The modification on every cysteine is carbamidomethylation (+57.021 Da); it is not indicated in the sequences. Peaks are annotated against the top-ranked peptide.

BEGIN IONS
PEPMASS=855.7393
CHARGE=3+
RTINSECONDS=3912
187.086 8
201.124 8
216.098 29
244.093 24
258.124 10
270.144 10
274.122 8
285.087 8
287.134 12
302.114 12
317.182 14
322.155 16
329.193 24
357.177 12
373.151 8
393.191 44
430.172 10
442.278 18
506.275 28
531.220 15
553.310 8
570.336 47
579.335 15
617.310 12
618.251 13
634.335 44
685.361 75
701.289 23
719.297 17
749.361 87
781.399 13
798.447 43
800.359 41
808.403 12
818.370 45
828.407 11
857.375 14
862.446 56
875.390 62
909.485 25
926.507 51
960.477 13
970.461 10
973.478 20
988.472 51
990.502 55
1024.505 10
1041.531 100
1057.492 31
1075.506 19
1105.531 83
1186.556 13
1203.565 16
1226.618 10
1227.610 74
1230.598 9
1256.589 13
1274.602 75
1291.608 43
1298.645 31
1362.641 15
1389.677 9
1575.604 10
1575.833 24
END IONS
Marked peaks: 322.155 [y2 +M[Oxidation]R] | 393.191 [y3 +A] | 506.275 [y4 +L] | 634.335 [y5 +Q] | 749.361 [y6 +D] | 862.446 [y7 +L] | 990.502 [y8 +Q] | 1105.531 [y9 +D] | 1291.608 [y10 +W] | 1362.641 [y11 +A] | 531.220 [b4] | 618.251 [b5 +S] | 719.297 [b6 +T] | 818.370 [b7 +V] | 875.390 [b8 +G] | 988.472 [b9 +L] | 1075.506 [b10 +S] | 1203.565 [b11 +Q] | 1274.602 [b12 +A] | 329.193 [y3-CH4SO] | 442.278 [y4-CH4SO] | 570.336 [y5-CH4SO] | 617.310 [y5-NH3] | 685.361 [y6-CH4SO] | 798.447 [y7-CH4SO] | 926.507 [y8-CH4SO] | 973.478 [y8-NH3] | 1041.531 [y9-CH4SO] | 1227.610 [y10-CH4SO] | 1298.645 [y11-CH4SO] | 701.289 [b6-H2O] | 800.359 [b7-H2O] | 857.375 [b8-H2O] | 970.461 [b9-H2O] | 1057.492 [b10-H2O] | 1256.589 [b12-H2O] | 960.477 [a9] | 201.124 [internal TV] | 216.098 [internal SQ] | 244.093 [internal DQ] | 258.124 [internal AW] | 287.134 [internal SQA] | 302.114 [internal WD] | 357.177 [internal DQL] | 373.151 [internal AWD] | 430.172 [internal WDQ]
Ranked matches:
* YTEHSTVGLSQAWDQLDQLAM[Oxidation]R, probability 99%
Modified residues: oxidation on M21
Molecular formula: C110H169N31O38S
From protein: Spectrin alpha chain (A0A5K4F8H0)
Organism: Schistosoma mansoni
Precursor neutral mass: 2564.196 Da
Stretches of unproven order: Y1-H4, M21-R22

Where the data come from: Organism(s): Schistosoma mansoni. Adult worms perfused from mice at 45 days, fixed in RNAlater, microdissected; sonicated, RapiGest denaturation, reduction/alkylation, trypsin digestion; nano-LC-MS/MS DDA on Q Exactive HF, Orbitrap Fusion (CID/HCD) or Q Exactive (geLC). Experimental condition: material: esophageal fragment; time: adult, 45 days after mouse infection. Proteins were cut into peptides with trypsin.